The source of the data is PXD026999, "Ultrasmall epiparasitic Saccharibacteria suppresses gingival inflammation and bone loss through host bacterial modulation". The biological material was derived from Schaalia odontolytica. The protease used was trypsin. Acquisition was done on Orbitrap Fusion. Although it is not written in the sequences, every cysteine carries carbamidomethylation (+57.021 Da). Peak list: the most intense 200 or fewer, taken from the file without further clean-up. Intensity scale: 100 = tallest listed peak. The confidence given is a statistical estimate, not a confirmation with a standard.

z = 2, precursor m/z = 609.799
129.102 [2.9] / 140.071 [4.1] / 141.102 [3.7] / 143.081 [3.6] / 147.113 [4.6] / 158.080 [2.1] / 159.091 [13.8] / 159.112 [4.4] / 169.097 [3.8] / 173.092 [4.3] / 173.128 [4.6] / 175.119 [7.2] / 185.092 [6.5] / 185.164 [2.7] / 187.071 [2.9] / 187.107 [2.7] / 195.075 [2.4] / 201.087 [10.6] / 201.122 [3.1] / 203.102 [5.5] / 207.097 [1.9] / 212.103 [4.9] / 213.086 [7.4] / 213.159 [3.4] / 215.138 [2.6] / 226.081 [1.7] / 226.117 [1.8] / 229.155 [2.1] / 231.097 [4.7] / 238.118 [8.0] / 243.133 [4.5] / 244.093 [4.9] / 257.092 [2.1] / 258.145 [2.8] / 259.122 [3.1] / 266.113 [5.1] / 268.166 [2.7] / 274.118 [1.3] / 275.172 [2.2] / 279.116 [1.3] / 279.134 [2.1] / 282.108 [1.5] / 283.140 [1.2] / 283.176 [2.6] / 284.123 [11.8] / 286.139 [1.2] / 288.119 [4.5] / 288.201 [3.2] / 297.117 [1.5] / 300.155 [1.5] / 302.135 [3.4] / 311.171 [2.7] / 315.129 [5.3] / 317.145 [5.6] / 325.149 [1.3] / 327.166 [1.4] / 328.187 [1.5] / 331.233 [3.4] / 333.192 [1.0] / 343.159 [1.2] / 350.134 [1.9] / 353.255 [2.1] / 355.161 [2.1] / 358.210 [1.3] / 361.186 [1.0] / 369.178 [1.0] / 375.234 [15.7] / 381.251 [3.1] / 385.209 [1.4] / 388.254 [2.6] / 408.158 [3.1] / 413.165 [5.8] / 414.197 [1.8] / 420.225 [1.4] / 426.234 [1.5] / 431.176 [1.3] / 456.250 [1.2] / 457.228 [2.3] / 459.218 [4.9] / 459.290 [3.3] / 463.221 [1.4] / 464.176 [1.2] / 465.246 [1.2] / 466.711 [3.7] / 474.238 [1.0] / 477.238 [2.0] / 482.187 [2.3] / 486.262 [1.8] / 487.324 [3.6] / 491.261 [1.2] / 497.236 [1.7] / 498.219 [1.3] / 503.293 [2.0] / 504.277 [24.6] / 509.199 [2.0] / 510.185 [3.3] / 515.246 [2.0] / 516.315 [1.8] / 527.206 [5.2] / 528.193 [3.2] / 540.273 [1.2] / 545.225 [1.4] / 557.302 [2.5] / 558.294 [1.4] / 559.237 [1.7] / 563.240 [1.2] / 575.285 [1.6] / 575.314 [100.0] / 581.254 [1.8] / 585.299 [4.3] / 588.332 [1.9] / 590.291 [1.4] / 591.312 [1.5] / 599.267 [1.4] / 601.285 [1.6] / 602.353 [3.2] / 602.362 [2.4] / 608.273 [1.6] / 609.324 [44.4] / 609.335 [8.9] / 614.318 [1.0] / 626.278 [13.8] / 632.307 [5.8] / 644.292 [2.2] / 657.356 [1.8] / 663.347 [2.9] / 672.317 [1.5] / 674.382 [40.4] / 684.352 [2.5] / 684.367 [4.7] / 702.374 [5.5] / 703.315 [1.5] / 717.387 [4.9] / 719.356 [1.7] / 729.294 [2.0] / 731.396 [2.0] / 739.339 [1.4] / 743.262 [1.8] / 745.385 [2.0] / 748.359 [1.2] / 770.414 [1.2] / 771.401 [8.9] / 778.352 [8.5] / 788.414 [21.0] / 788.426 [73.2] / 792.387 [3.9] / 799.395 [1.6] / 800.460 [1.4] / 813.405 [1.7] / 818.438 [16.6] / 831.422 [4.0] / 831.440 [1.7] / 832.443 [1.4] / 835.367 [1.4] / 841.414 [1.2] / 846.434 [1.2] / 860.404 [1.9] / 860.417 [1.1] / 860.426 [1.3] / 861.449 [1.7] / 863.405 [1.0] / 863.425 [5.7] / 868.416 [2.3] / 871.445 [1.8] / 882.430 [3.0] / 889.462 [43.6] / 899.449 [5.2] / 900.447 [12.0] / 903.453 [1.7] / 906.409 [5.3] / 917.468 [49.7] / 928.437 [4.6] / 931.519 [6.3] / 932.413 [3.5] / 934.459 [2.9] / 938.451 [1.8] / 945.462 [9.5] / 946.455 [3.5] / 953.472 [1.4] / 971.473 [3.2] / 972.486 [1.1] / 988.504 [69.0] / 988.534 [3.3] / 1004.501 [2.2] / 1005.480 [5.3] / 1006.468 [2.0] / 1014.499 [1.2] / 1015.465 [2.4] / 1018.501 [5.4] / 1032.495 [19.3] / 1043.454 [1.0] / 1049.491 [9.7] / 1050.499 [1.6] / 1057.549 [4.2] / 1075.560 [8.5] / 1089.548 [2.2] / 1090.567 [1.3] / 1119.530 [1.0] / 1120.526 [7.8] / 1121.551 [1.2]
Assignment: ETAENVAESLR
Match confidence: 0.90
Mods: none
Bonds covered: 10 of 10
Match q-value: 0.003
Stretches of unproven order: none
Matched peaks:
175.119 → y1
288.201 → y2
375.234 → y3
504.277 → y4
575.314 → y5
674.382 → y6
788.426 → y7
917.468 → y8
988.504 → y9
1089.548 → y10
231.097 → b2
302.135 → b3
431.176 → b4
545.225 → b5
644.292 → b6
358.210 → y3-NH3
486.262 → y4-H2O
557.302 → y5-H2O
657.356 → y6-NH3
770.414 → y7-H2O
771.401 → y7-NH3
899.449 → y8-H2O
900.447 → y8-NH3
971.473 → y9-NH3
213.086 → b2-H2O
284.123 → b3-H2O
413.165 → b4-H2O
527.206 → b5-H2O
528.193 → b5-NH3
626.278 → b6-H2O
203.102 → a2
601.285 → prec-NH3++
173.092 → internal TA
173.128 → internal SL-CO
201.087 → internal AE
201.122 → internal SL
226.081 → internal EN-H2O
244.093 → internal EN
288.119 → internal AES
297.117 → internal AEN-H2O
300.155 → internal VAE
315.129 → internal AEN
325.149 → internal ENV-H2O
343.159 → internal ENV
414.197 → internal AENV